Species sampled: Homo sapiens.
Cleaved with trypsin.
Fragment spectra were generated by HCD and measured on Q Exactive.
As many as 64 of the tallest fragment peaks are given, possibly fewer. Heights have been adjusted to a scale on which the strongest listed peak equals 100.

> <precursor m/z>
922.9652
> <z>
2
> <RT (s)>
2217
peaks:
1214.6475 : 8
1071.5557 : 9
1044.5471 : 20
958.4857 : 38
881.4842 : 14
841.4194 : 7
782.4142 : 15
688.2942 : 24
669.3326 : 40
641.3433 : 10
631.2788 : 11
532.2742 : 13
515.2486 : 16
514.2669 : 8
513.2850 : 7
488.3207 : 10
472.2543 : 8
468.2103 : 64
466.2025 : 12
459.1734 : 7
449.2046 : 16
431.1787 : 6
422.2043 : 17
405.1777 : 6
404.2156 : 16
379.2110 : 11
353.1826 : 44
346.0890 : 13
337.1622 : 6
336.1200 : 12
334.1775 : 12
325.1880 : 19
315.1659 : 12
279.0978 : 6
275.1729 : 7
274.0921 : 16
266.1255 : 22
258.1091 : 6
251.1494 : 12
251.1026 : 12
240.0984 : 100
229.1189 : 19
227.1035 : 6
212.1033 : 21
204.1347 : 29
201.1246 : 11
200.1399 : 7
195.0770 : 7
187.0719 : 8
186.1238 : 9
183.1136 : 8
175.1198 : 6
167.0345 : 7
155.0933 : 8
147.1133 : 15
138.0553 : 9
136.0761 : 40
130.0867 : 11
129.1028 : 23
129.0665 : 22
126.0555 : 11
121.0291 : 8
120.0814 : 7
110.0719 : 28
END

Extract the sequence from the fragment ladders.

Precursor at m/z 922.9652 and 2+, hence neutral mass 1843.916 Da.

The y series is read from the C-terminus and starts from water plus a proton (19.018):
y1 147.1133: +128.0955 = K
y2 204.1347: +57.0214 = G
y4 404.2156: +200.0809 = a gap (could be A + E, in either order)
y5 532.2742: +128.0586 = Q
y6 669.3326: +137.0584 = H
y7 782.4142: +113.0816 = L/I
y8 881.4842: +99.0700 = V
y9 1044.5471: +163.0629 = Y
y11 1214.6475: +170.1004 = a gap (could be A + V, or G + L/I, in either order)
Subtract the last y ion from the whole peptide (MH+): 630.28 = a stretch of undetermined residues

Take a proton (1.007) as the start and read the b series from the N-terminus:
b? 240.0984: +239.0911 = a stretch of undetermined residues
b? 353.1826: +113.0842 = L/I
b? 468.2103: +115.0277 = D
b? 631.2788: +163.0685 = Y
b? 688.2942: +57.0154 = G

Across the two ladders, b 688.2942 to the complement of y 1044.5471: 113.09 = L/I

These singly charged ions give only part of the sequence: [gap 239.0911]LDYGLYVLHQ[gap 200.0809]GK. Any L could be I.

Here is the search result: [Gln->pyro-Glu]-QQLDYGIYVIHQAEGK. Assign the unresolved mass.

Gap 239.0911 -> [Gln->pyro-Glu]-QQ (239.091)
Gap 200.0809 -> AE (200.080)
Whole peptide: calculated 1843.910 Da, measured 1843.916.

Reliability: very strong
Fragment assignments: y1 at 147.1133, y2 at 204.1347, y4 at 404.2156, y5 at 532.2742, y6 at 669.3326, y7 at 782.4142, y8 at 881.4842, y9 at 1044.5471, y11 at 1214.6475, b2 at 240.0984, b3 at 353.1826, b4 at 468.2103, b5 at 631.2788, b6 at 688.2942, y1-18 at 129.1028, y1-17 at 130.0867, y2-18 at 186.1238, y3-18 at 315.1659, y5-18 at 514.2669, y5-17 at 515.2486, a2 at 212.1033, a3 at 325.1880, internal-EG at 187.0719, internal-LD-28 at 201.1246, internal-LD at 229.1189, internal-DY-28 at 251.1026, internal-IH at 251.1494, internal-AEG at 258.1091, internal-HQ at 266.1255, internal-DY at 279.0978, internal-YGI at 334.1775, internal-DYG at 336.1200, internal-HQA at 337.1622, internal-IHQ at 379.2110, internal-LDYG at 449.2046, internal-HQAE at 466.2025, internal-YVIH at 513.2850, imm H at 110.0719, imm Y at 136.0761